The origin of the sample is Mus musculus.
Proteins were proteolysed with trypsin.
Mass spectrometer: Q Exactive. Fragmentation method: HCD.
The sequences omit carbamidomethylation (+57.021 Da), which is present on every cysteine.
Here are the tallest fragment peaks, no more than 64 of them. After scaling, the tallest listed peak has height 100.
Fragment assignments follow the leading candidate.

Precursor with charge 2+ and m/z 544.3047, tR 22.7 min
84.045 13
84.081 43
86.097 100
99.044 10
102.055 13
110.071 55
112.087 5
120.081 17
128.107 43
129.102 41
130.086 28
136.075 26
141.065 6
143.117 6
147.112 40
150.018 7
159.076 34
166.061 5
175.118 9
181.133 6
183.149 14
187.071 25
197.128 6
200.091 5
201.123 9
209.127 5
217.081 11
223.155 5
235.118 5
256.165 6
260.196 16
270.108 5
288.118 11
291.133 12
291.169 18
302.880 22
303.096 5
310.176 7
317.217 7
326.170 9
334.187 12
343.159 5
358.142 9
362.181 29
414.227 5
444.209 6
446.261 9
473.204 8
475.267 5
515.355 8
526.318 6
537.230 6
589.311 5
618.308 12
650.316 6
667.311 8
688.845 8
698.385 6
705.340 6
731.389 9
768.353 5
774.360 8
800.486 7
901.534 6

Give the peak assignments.
K-17 immonium (84.081); L/I immonium (86.097); y1-18 (129.102); y1-17 (130.086); y1 (147.112); a2 (159.076); b2 (187.071); int VGV (256.165); y2 (260.196); b3-18 (270.108); b3 (288.118); int DAVG (343.159); y5 (515.355); y8 (800.486); y9 (901.534)

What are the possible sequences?
N(+0.98)ATDAVGVVLK (0.98)

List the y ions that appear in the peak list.
y1, y2, y5, y8 and y9.

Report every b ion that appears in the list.
b2 and b3.

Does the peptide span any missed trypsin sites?
Missed sites: 0.